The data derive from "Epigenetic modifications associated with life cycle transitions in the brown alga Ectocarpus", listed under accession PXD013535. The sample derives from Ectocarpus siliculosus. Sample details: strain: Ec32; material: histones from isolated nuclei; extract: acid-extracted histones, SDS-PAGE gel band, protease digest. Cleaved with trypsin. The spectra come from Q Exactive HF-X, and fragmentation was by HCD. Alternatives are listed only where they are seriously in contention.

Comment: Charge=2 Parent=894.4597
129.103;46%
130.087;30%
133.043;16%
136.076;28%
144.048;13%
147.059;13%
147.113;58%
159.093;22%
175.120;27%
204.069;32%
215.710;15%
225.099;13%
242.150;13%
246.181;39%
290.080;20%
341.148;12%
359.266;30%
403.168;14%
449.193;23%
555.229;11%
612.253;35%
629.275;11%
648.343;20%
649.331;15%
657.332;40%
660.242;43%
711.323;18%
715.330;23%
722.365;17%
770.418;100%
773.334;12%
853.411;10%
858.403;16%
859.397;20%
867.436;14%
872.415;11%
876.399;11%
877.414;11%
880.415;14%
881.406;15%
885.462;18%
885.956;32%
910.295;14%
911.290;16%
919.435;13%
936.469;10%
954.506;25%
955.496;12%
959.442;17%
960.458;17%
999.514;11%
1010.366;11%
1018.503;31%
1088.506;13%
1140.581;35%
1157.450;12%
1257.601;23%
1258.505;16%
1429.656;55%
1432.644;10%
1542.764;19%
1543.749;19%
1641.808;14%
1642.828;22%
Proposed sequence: NTGRVELPSWC[+71.0371]DLVK (likely)
Fragment annotation: 129.103 y_1-H2O, 130.087 y_1-NH3, 147.113 y_1, 159.093 imm W, 246.181 y_2, 290.080 int C[+71.0371]D, 359.266 y_3, 403.168 int C[+71.0371]DL, 648.343 y_5, 657.332 b_6, 660.242 int PSWC[+71.0371]D, 715.330 b_12^2, 770.418 b_7, 773.334 int PSWC[+71.0371]DL, 885.462 p-H2O^2, 885.956 p-NH3^2, 954.506 b_9, 1018.503 y_8, 1140.581 b_10, 1429.656 b_12, 1641.808 b_14